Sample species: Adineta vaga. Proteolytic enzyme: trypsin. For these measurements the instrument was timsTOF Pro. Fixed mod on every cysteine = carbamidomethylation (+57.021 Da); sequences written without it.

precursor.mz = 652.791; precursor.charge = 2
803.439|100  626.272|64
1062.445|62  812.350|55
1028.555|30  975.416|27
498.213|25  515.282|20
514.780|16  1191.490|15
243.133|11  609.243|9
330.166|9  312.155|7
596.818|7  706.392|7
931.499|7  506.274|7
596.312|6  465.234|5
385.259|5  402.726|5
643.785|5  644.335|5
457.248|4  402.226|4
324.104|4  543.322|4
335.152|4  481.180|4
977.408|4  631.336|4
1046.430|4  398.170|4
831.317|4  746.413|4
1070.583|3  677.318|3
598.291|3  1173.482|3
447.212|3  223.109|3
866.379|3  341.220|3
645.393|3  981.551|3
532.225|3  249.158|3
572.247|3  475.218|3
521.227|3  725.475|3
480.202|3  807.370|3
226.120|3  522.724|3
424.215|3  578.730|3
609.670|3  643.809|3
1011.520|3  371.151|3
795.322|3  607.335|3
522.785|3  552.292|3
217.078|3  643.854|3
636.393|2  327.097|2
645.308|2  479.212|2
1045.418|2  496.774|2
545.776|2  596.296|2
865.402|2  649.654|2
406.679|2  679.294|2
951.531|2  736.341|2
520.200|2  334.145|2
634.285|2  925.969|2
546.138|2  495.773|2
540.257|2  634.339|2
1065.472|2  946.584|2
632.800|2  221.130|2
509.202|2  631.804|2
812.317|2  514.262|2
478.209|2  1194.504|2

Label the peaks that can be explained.
- 335.152: y2
- 498.213: y3
- 626.272: y4
- 812.350: y5
- 406.679: y5^2
- 975.416: y6
- 1062.445: y7
- 1191.490: y8
- 243.133: b2
- 330.166: b3
- 807.370: b6
- 480.202: y3-H2O
- 609.243: y4-NH3
- 795.322: y5-NH3
- 398.170: y5-NH3^2
- 1045.418: y7-NH3
- 522.724: y7-H2O^2
- 1173.482: y8-H2O
- 312.155: b3-H2O
- 475.218: b4-H2O
- 643.785: precursor-H2O^2
- 324.104: int YC
- 478.209: int YWQ

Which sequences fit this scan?
LESYWQYCR [confident]

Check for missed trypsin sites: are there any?
No missed sites.

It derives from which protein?
Acid ceramidase (EDS130_LOCUS13010, A0A814QFD7, Adineta ricciae), residues 373 to 381; number of other genes with the same peptide: 8.

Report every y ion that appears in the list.
y2, y3, y4, y5, y6, y7 and y8.

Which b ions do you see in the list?
b2, b3 and b6.